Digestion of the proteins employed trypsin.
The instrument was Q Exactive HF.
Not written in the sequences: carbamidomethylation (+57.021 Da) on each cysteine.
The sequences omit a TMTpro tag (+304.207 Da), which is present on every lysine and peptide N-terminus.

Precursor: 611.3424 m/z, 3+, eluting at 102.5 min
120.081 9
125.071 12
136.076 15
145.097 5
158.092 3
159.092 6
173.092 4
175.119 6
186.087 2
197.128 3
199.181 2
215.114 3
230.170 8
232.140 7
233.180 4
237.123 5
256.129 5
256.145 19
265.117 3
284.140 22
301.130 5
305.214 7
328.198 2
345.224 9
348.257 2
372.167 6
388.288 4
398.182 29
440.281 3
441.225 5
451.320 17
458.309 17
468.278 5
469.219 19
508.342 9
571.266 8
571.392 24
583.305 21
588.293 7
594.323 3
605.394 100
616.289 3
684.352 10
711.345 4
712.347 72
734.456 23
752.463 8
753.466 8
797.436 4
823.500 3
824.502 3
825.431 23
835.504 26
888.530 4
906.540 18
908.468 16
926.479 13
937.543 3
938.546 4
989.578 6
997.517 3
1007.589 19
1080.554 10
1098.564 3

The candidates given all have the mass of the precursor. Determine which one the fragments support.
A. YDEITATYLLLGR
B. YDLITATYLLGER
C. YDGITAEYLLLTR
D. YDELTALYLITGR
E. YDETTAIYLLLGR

A.

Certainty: near certain
Matched peaks: b3 at 712.35, y7 at 835.50, y5 at 571.39, b4 at 825.43, y6 at 734.46, b2 at 583.31, y9 at 1007.59, y8 at 906.54, y4 at 458.31, b5-H2O at 908.47, Y immonium at 136.08, b5 at 926.48, b7-H2O at 1080.55, a3 at 684.35, y3 at 345.22, cleaved tag at 305.21, y2 at 232.14, y9-H2O at 989.58, y1 at 175.12, int TA-CO at 145.10, b1 at 468.28, int TY-CO at 237.12, a4 at 797.44, y8-H2O at 888.53, int TA at 173.09, int TY at 265.12, b7 at 1098.56, y1-NH3 at 158.09, a1 at 440.28, y2-NH3 at 215.11, b6 at 997.52, y3-NH3 at 328.20